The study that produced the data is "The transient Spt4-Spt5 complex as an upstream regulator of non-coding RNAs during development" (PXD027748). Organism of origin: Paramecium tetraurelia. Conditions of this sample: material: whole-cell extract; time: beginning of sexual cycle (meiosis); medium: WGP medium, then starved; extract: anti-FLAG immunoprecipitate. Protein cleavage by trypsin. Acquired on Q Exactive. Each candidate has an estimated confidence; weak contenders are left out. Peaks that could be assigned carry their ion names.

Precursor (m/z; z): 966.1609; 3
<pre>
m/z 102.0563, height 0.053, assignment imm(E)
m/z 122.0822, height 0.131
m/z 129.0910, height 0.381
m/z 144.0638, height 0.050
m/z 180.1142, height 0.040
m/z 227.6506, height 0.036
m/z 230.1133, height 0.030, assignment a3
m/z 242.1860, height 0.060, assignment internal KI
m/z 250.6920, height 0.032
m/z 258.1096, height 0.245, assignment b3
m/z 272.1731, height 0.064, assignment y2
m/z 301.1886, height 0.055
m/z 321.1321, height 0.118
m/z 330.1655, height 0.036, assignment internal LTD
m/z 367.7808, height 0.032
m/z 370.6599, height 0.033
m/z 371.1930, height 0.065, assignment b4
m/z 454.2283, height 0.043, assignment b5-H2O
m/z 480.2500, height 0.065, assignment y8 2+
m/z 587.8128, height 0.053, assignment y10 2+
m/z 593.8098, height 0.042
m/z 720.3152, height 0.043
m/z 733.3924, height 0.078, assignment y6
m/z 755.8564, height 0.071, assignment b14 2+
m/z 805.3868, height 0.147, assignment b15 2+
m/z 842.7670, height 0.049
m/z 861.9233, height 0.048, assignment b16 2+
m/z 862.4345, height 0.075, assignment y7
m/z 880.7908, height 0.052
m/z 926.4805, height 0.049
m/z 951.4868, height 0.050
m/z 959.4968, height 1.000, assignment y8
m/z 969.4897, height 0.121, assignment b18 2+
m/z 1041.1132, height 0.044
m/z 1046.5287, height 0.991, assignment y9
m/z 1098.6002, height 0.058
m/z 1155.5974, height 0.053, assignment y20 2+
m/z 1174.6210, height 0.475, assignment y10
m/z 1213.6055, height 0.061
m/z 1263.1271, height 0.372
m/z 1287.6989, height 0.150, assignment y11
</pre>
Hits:
  AGELTDDEAHKITEVIKSPEAYNIPR, probability 0.90
Modifications: none
Calculated monoisotopic mass: 2895.4614 Da
Backbone bonds with an ion: 11 of 25
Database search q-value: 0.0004
Residues the ladder does not order: A1-E3, T5-D6, D7-E14, A21-I24, P25-R26